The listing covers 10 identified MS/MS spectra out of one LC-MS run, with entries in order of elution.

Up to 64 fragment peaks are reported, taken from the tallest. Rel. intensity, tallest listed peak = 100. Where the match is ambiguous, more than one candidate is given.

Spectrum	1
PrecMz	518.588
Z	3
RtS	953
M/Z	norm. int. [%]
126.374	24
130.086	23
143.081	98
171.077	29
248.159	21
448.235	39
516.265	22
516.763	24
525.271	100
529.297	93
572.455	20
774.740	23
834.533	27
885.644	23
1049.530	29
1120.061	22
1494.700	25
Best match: AASSTSPGHQTPPSTK
Match probability: 0.90
Could also be: none close
PTMs: none | Matched intensity: 70% | Protein match: Uncharacterized protein (AXG93_1335s1350, A0A176W7E2) | Residues: 115-130 | Organism: Marchantia polymorpha
Ion assignments:
130.09  y_1-NH3
143.08  b_2
248.16  y_2
448.24  y_8 2+
516.27  y_10-H2O 2+
516.76  y_10-NH3 2+
525.27  y_10 2+
529.30  y_5
1049.53  y_10

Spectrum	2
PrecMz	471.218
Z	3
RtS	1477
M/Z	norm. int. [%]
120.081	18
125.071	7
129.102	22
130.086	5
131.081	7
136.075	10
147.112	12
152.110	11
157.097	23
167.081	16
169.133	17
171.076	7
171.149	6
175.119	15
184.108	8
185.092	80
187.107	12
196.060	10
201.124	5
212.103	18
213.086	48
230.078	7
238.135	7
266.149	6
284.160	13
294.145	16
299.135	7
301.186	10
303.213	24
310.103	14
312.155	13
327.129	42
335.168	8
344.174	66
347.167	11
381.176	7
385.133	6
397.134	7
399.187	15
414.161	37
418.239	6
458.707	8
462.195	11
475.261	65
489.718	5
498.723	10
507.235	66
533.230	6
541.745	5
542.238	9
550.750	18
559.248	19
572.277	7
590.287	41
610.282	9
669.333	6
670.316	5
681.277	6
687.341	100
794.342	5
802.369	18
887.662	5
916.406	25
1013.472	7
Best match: DPVSPNDPDGDRK
Match probability: 0.99
Could also be: none close
PTMs: none | Matched intensity: 78% | Protein match: Small acidic protein-like domain-containing protein (AXG93_2841s1210, A0A176WR45) | Residues: 433-445 | Organism: Marchantia polymorpha
Ion assignments:
129.10  y_1-H2O
130.09  y_1-NH3
147.11  y_1
152.11  y_2 2+
184.11  int PN-CO
185.09  a_2
187.11  int VS
212.10  int PN
213.09  b_2
230.08  int ND
238.14  y_4 2+
284.16  a_3
294.15  b_3-H2O
299.14  int SPN
303.21  y_2
312.16  b_3
327.13  int PND
335.17  y_6-H2O 2+
344.17  y_6 2+
381.18  b_4-H2O
385.13  int DPDG
399.19  b_4
414.16  int SPND
418.24  y_3
458.71  y_8 2+
475.26  y_4
498.72  y_9-NH3 2+
507.24  y_9 2+
541.75  y_10-H2O 2+
542.24  y_10-NH3 2+
550.75  y_10 2+
572.28  y_5-H2O
590.29  y_5
610.28  b_6
669.33  y_6-H2O
670.32  y_6-NH3
687.34  y_6
802.37  y_7
916.41  y_8
1013.47  y_9

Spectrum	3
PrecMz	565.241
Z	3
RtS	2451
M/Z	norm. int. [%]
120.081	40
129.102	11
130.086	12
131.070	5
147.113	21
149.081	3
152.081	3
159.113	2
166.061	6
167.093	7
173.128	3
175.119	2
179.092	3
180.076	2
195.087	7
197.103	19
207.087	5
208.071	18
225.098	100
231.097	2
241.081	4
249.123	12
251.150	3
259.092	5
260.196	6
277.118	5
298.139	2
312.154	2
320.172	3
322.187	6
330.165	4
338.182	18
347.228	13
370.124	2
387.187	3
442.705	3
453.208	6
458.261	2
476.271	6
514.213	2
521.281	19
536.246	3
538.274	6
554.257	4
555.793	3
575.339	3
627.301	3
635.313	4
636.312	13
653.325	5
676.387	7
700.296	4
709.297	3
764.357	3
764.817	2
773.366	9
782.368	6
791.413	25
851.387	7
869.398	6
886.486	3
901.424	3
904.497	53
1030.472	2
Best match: FEEEEEQHGQEFR
Match probability: 0.99
Could also be: none close
PTMs: none | Matched intensity: 19%
Ion assignments:
120.08  immonium F
175.12  y_1
249.12  a_2
277.12  b_2
322.19  y_2
387.19  y_6 2+
442.71  y_7-NH3 2+
636.31  y_5
700.30  y_11-H2O 2+
709.30  y_11 2+
764.82  y_12-H2O 2+
773.37  y_6
901.42  y_7
1030.47  y_8
Likely also present: SHLDTVESLK, charge 2, m/z 564.80; its peaks: y_1 147.11, b_2 225.10, y_2 260.20, b_3 338.18, y_3 347.23, b_4 453.21, y_4 476.27, b_5 554.26, y_5 575.34, b_6 653.33, y_6 676.39, b_7 782.37, y_7 791.41, b_8 869.40, y_8 904.50

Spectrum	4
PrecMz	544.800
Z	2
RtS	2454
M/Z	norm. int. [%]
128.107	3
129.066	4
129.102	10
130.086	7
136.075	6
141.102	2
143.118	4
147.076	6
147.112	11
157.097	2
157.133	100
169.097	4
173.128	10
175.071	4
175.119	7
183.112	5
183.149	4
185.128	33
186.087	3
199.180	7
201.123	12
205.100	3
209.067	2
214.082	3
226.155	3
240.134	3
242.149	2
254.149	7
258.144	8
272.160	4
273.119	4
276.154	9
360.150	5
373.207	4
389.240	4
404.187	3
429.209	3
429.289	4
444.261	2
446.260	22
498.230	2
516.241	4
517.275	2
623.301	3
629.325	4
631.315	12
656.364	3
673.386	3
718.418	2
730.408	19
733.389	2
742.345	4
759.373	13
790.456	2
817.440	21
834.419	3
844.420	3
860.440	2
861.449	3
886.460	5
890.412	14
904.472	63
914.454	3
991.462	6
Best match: ALSSGQVGIEK
Match probability: 0.99
Could also be: none close
PTMs: none | Matched intensity: 65% | Protein match: peptidylprolyl isomerase (AXG93_1406s1220, A0A176W0D8) | Residues: 310-320 | Organism: Marchantia polymorpha
Ion assignments:
129.10  y_1-H2O
130.09  y_1-NH3
147.08  int SS-CO
147.11  y_1
157.10  int VG
157.13  a_2
175.07  int SS
185.13  b_2
186.09  int GQ
254.15  b_3-H2O
258.14  y_2-H2O
272.16  b_3
273.12  int SGQ
276.15  y_2
360.15  int SSGQ
389.24  y_3
446.26  y_4
656.36  y_6-NH3
673.39  y_6
730.41  y_7
817.44  y_8
886.46  y_9-H2O
904.47  y_9
Likely also present: VTMQNLNDR, charge 2, m/z 545.77; its peaks: y_1 175.12, b_2 201.12, y_3 404.19, y_4 517.28, y_5 631.32, y_6 759.37, y_7 890.41, y_8 991.46

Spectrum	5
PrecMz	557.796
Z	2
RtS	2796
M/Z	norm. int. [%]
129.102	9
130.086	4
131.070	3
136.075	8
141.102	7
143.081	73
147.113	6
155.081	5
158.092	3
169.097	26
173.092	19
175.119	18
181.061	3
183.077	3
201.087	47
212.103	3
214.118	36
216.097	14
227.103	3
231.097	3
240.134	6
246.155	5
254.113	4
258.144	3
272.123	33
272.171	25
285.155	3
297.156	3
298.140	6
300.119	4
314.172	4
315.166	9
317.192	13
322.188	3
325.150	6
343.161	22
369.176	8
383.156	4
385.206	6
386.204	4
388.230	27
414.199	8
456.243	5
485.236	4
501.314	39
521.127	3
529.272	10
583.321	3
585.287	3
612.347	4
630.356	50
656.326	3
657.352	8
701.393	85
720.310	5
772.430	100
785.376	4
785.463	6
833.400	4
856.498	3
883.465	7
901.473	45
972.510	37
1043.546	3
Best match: AAAEAAELAAAR
Match probability: 0.99
Could also be: none close
PTMs: none | Matched intensity: 77%
Ion assignments:
143.08  b_2
158.09  y_1-NH3
173.09  int AE-CO
175.12  y_1
183.08  int AE-H2O
201.09  int AE
214.12  b_3
246.16  y_2
254.11  int AAE-H2O
272.12  int AAE
314.17  int AEL
315.17  a_4
317.19  y_3
325.15  b_4-H2O
343.16  b_4
385.21  int AAEL
386.20  a_5
388.23  y_4
414.20  b_5
485.24  b_6
501.31  y_5
612.35  y_6-H2O
630.36  y_6
701.39  y_7
772.43  y_8
883.47  y_9-H2O
901.47  y_9
972.51  y_10
1043.55  y_11

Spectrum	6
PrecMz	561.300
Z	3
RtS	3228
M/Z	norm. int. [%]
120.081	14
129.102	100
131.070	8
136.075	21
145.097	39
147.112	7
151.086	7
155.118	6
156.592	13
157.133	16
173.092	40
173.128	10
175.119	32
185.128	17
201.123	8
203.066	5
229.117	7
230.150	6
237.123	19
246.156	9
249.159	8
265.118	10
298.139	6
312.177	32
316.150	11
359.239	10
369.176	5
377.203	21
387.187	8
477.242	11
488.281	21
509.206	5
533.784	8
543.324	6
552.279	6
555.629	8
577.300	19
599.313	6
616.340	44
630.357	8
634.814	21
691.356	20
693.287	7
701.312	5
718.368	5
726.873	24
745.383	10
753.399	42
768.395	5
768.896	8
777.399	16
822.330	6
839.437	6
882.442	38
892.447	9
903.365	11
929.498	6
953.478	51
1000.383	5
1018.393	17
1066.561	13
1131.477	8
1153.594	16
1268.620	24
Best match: KTALDSLAEHQEIAR
Match probability: 0.99
Could also be: none close
PTMs: none | Matched intensity: 59% | Protein match: Ribonuclease (AXG93_1027s1120, A0A176W327) | Residues: 949-963 | Organism: Marchantia polymorpha
Ion assignments:
145.10  int TA-CO
157.13  int AL-CO
173.09  int TA
173.13  int SL-CO
175.12  y_1
185.13  int AL
201.12  int SL
203.07  int DS
229.12  int LD
230.15  b_2
246.16  y_2
298.14  int LDS-H2O
316.15  int LDS
359.24  y_3
377.20  y_6 2+
387.19  int ALDS
477.24  y_8 2+
488.28  y_4
533.78  b_10 2+
555.63  p-NH3 3+
577.30  y_10 2+
634.81  y_11 2+
691.36  y_12 2+
718.37  y_13-NH3 2+
726.87  y_13 2+
745.38  b_14-H2O 2+
753.40  y_6
768.40  y_14-H2O 2+
768.90  y_14-H2O 2+ isotope
777.40  y_14 2+
882.44  y_7
929.50  b_9
953.48  y_8
1153.59  y_10
1268.62  y_11

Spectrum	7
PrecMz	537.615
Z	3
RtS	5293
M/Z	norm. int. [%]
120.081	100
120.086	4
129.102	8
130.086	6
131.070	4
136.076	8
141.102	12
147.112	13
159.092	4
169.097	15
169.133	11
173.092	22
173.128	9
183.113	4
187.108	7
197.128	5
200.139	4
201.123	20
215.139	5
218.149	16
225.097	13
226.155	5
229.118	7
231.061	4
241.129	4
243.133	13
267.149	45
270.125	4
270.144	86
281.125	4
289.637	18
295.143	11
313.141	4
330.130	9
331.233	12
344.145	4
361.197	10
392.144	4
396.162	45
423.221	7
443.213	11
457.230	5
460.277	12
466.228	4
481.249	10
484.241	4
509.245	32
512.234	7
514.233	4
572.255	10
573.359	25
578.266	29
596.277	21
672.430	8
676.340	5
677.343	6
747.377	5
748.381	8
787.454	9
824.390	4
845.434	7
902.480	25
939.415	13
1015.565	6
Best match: HSGNISLDDVIEIAK
Match probability: 0.99
Could also be: none close
PTMs: none | Matched intensity: 44%
Ion assignments:
129.10  y_1-H2O
130.09  y_1-NH3
147.11  y_1
200.14  y_2-H2O
201.12  y_2-NH3
218.15  y_2
225.10  b_2
289.64  b_6-H2O 2+
330.13  int DDV
331.23  y_3
344.15  int LDD
396.16  b_4
443.21  int LDDV
457.23  int DVIE
460.28  y_4
481.25  a_5
509.25  b_5
573.36  y_5
578.27  b_6-H2O
596.28  b_6
672.43  y_6
787.45  y_7
824.39  b_8
902.48  y_8
939.42  b_9
1015.57  y_9

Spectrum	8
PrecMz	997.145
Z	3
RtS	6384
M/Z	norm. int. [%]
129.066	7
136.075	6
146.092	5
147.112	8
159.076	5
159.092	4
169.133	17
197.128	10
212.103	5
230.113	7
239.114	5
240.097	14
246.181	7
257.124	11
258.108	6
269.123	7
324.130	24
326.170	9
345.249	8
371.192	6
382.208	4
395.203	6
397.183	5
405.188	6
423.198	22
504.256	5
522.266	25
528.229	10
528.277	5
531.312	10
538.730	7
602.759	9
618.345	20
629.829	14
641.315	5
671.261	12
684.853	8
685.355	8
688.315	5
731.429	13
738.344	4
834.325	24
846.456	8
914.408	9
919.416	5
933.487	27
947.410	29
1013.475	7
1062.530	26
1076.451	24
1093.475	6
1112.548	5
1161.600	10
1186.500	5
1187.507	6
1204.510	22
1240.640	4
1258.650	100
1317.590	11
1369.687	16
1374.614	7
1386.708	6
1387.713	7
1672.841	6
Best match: EGHVVC(mmts)YLEQLGTQQPVESDISGEVVK
Match probability: 0.99
Could also be: none close
PTMs: methylthio (MMTS) blocking on C6 | Matched intensity: 89% | Protein match: Lipoyl-binding domain-containing protein (AXG93_1335s1120, A0A176W7L6) | Residues: 246-272 | Organism: Marchantia polymorpha
Ion assignments:
136.08  immonium Y
147.11  y_1
159.08  a_2
169.13  int PV-CO
197.13  int PV
212.10  b_4 2+
230.11  int TQ
240.10  int EQ-H2O
246.18  y_2
257.12  int QQ
258.11  int EQ
324.13  b_3
326.17  int PVE
345.25  y_3
371.19  int LEQ
395.20  a_4
405.19  b_4-H2O
423.20  b_4
504.26  b_5-H2O
522.27  b_5
528.23  int PVESD
531.31  y_5
538.73  b_9 2+
602.76  b_10 2+
618.35  y_6
629.83  y_12 2+
641.32  int PVESDI
671.26  b_6
684.85  y_13-H2O 2+
685.36  y_13-H2O 2+ isotope
731.43  y_7
834.33  b_7
846.46  y_8
919.42  a_8
933.49  y_9
947.41  b_8
1062.53  y_10
1076.45  b_9
1161.60  y_11
1186.50  b_10-H2O
1187.51  b_10-H2O isotope
1204.51  b_10
1240.64  y_12-H2O
1258.65  y_12
1317.59  b_11
1369.69  y_13-NH3
1374.61  b_12
1386.71  y_13
1387.71  y_13 isotope
1672.84  y_16

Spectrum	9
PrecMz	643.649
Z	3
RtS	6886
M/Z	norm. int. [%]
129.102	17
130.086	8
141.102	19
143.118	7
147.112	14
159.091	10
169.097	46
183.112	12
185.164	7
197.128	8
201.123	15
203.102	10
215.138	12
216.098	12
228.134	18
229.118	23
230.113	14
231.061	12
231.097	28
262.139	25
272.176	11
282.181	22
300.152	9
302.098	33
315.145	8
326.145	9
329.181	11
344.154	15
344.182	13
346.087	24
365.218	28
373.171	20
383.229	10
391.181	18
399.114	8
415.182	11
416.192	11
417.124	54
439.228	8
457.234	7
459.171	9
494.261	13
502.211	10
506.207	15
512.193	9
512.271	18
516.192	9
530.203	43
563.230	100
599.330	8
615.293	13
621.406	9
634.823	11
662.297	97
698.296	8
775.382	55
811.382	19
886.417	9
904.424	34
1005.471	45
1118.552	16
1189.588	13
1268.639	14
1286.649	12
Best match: LDDDAIPALTEIVGDEDK
Match probability: 0.99
Could also be: none close
PTMs: none | Matched intensity: 79% | Protein match: Nucleolar protein 56 (AXG93_2415s1090, A0A176VUP9) | Residues: 270-287 | Organism: Marchantia polymorpha
Ion assignments:
129.10  y_1-H2O
130.09  y_1-NH3
141.10  int PA-CO
147.11  y_1
169.10  int PA
197.13  int LT-H2O
201.12  a_2
203.10  int TE-CO
215.14  int LT
229.12  b_2
231.06  int DD
231.10  int TE
262.14  y_2
282.18  int AIP
300.15  int DAI
302.10  int DDA
344.18  int LTE
346.09  int DDD
373.17  y_3-H2O
383.23  int PALT
391.18  y_3
415.18  int DDAI
417.12  int DDDA
459.17  b_4
502.21  a_5
506.21  y_4
512.19  b_5-H2O
512.27  int PALTE
530.20  b_5
563.23  y_5
634.82  y_12-H2O 2+
662.30  y_6
775.38  y_7
811.38  b_8
886.42  y_8-H2O
904.42  y_8
1005.47  y_9
1118.55  y_10
1189.59  y_11
1268.64  y_12-H2O
1286.65  y_12

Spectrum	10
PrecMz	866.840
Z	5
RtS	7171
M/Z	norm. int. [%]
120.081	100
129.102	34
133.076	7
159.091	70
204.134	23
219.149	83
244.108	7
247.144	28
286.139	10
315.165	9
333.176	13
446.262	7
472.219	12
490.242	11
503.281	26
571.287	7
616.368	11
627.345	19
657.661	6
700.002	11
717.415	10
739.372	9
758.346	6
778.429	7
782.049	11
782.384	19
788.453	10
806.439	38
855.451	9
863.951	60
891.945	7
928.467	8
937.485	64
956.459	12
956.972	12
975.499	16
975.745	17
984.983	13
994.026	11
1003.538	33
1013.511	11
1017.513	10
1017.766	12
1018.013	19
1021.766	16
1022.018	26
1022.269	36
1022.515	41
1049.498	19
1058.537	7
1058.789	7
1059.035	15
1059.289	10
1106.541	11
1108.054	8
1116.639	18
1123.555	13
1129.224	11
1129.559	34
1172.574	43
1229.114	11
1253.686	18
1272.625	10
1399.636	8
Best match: VFWGVEVKPGKPHTHSPSEDELFDGSTLHLSQATLGLEGK
Match probability: 0.90
Could also be: none close
PTMs: none | Matched intensity: 68% | Protein match: FK506-binding protein (Mp_5g18010, A0AAF6BJJ2) | Residues: 2-41 | Organism: Marchantia polymorpha
Ion assignments:
120.08  immonium F
129.10  y_1-H2O
159.09  immonium W
204.13  y_2
219.15  a_2
244.11  int WG
247.14  b_2
286.14  int GVE
315.17  y_3-H2O
333.18  y_3
446.26  y_4
472.22  int WGVE
490.24  b_4
503.28  y_5
616.37  y_6
627.35  y_12 2+
717.42  y_7
782.05  b_21 3+
782.38  b_21 3+ isotope
788.45  y_8
806.44  y_16 2+
863.95  y_17 2+
937.49  y_18 2+
994.03  y_19 2+
1003.54  y_10
1058.54  y_20 2+
1059.04  y_20 2+ isotope
1108.05  b_20 2+
1129.22  y_32 3+
1129.56  y_32 3+ isotope
1172.57  b_21 2+
1229.11  b_22 2+
1253.69  y_12
1272.63  y_24 2+

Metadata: Sample organism: Marchantia polymorpha. The digest was prepared with trypsin. Note that the data were acquired on Orbitrap Exploris 480 with HCD fragmentation.